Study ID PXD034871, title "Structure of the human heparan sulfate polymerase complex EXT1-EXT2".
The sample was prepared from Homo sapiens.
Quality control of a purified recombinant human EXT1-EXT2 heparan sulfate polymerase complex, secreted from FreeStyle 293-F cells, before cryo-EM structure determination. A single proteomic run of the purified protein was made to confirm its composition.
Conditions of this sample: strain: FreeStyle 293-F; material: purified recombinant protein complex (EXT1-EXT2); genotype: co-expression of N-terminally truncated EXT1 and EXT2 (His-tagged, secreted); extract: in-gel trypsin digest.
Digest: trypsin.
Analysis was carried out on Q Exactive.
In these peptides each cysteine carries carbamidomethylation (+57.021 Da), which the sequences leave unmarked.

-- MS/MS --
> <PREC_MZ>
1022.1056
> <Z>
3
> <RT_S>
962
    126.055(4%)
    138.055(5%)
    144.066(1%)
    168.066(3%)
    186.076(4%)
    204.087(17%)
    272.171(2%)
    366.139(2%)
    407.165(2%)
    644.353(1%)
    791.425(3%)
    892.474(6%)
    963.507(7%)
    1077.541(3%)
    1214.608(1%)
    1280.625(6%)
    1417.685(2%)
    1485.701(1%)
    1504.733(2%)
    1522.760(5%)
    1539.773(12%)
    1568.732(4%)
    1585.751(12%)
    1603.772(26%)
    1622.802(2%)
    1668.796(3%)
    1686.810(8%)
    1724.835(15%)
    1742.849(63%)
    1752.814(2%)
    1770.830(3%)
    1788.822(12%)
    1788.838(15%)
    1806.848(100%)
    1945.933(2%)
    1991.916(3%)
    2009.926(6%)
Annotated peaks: 272.17 y2 | 644.35 y5 | 791.43 y6 | 892.47 y7 | 963.51 y8 | 1077.54 y9 | 1214.61 y10 | 138.06 ox HexNAc fragment | 144.07 ox HexNAc fragment | 168.07 ox HexNAc-2H2O | 186.08 ox HexNAc-H2O | 204.09 ox HexNAc | 366.14 ox HexHexNAc | 1603.77 Y0 | 1806.85 Y1 | 2009.93 Y2
Top candidate: EM(ox)LHN(HexNAc4Hex4)ATFCLVPR
Reliability: highly likely, 90%
Chemical formula: C125H202N24O60S2; Precursor error: +0.5 ppm; Explained intensity: 51%; Backbone bonds with an ion: 7 of 12; Protein match: Exostosin-1 (EXT1, Q16394); Species: Homo sapiens; Order not shown by the fragments: E1-L3, C9-V11, P12-R13